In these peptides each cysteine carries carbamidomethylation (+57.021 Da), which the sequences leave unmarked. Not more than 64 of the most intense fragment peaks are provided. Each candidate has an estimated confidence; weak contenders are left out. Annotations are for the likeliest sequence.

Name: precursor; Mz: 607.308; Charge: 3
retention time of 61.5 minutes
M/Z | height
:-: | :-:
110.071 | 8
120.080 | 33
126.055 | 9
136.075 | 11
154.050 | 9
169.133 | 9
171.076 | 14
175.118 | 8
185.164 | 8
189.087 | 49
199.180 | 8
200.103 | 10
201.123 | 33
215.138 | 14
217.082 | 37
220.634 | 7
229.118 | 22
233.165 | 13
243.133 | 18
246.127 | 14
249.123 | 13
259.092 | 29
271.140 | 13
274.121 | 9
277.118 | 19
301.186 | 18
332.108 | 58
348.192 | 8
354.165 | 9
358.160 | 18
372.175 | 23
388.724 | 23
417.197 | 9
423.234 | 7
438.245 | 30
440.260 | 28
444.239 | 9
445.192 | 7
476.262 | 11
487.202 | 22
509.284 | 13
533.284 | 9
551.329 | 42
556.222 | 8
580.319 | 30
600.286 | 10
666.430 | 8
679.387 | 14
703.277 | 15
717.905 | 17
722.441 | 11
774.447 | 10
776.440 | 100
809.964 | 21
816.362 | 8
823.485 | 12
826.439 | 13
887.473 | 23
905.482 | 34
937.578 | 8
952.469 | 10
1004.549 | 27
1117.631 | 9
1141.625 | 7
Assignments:
* 301.19 = y3+
* 438.25 = y4+
* 509.28 = y5+
* 580.32 = y6+
* 679.39 = y7+
* 776.44 = y8+
* 388.72 = y8++
* 905.48 = y9+
* 1004.55 = y10+
* 1117.63 = y11+
* 217.08 = b2+
* 332.11 = b3+
* 445.19 = b4+
* 703.28 = b6+
* 816.36 = b7+
* 887.47 = y9-H2O+
* 444.24 = y9-H2O++
* 556.22 = b5-H2O+
* 189.09 = a2+
* 417.20 = a4+
* 201.12 = int. DI-CO
* 215.14 = int. IE-CO
* 229.12 = int. DI
* 243.13 = int. IE
* 259.09 = int. EE
* 354.17 = int. IEE-H2O
* 358.16 = int. EDI
* 372.18 = int. IEE
* 476.26 = int. PVAAH
* 487.20 = int. EDIE
* 533.28 = int. PVAAHG
* 110.07 = imm(H)
Top candidate: SEDIEELVEPVAAHGPK - secure
PTMs: none; Chemical formula: C79H126N20O29; Bond coverage: 12 of 16; From protein: 26S proteasome non-ATPase regulatory subunit 1 (PSMD1, Q99460); Taxon: Homo sapiens; Observed mass: 1818.902 Da

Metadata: The specimen is from Homo sapiens. Sample details: clinical group: histologically normal; time: adult; material: B cells; extract: basic reversed-phase peptide fractionation; method: basic reversed-phase fractionation, LTQ Orbitrap Elite; fraction: 22. Precursor fragmentation: HCD.